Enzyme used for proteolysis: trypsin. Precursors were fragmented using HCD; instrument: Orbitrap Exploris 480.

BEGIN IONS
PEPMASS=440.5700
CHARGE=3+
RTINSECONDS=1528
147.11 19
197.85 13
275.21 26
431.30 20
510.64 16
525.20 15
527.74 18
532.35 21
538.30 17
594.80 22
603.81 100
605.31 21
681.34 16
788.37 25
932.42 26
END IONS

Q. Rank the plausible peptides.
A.
- IMREEETGVKK, 99%

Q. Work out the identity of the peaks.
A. y(1)+ 147.11; y(2)+ 275.21; y(4)+ 431.30; y(5)+ 532.35; y(9)++ 538.30; y(10)-H2O++ 594.80; y(10)++ 603.81; b(6)+ 788.37

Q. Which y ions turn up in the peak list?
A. y1, y2, y4, y5, y9 and y10.

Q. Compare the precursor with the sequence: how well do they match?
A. Using the theoretical m/z of 440.5711, one obtains an error of -2.5 ppm.